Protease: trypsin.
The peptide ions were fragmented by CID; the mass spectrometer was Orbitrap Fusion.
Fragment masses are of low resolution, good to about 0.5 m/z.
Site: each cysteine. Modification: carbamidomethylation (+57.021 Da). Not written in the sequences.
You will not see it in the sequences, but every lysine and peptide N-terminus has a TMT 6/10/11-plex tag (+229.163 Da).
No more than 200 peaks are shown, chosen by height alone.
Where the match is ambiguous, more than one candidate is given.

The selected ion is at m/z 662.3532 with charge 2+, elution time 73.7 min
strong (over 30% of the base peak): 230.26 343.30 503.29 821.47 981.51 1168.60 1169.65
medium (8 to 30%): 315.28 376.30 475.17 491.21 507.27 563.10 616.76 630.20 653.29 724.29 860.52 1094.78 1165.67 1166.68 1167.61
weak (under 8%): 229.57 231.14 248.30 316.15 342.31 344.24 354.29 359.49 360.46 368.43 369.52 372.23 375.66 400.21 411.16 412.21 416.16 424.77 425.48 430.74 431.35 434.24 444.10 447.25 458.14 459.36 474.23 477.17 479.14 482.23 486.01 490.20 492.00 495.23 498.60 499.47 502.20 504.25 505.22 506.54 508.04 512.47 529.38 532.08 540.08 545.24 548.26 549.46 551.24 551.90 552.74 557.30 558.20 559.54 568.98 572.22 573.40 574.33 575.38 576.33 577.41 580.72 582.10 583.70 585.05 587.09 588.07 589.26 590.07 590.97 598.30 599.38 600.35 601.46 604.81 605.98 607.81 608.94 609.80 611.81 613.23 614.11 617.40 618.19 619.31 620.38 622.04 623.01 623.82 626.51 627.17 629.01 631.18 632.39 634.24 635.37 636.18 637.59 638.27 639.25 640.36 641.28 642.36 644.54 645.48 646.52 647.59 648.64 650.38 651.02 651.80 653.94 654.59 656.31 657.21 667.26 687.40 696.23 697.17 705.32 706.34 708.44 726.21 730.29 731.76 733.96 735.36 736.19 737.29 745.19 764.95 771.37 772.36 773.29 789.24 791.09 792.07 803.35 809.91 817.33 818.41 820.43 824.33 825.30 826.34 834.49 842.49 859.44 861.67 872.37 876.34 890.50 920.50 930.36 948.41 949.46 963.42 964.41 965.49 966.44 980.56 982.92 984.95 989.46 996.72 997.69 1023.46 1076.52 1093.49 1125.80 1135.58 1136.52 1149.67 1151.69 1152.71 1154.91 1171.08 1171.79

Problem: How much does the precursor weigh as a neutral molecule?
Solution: It comes to 1322.692 Da, via (m/z − 1.00728) × 2.

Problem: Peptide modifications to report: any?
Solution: No, none to report.

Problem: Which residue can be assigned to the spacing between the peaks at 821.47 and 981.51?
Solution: Gap: 160.04 | Match: cysteine (C) with carbamidomethylation | Residue mass: 160.03

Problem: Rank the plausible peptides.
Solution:
1. ICPGCMK 0.99

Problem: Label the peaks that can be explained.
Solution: 315.28 [a1] | 343.30 [b1] | 376.30 [y1] | 475.17 [a2] | 491.21 [y6^2] | 503.29 [b2] | 504.25 [b2 13C] | 507.27 [y2] | 653.29 [precursor-H2O^2] | 667.26 [y3] | 724.29 [y4] | 817.33 [b5] | 818.41 [b5 13C] | 821.47 [y5] | 920.50 [a6] | 948.41 [b6] | 949.46 [b6 13C] | 963.42 [y6-H2O] | 964.41 [y6-NH3] | 965.49 [y6-NH3 13C] | 981.51 [y6]

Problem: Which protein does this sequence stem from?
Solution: Uncharacterized protein (PAPYR_440, A0ABQ8UXI1), residues 124 to 130.

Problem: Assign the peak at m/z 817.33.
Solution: The signal at m/z 817.33 corresponds to b5, namely the first 5 residues (ICPGC), charge 1+.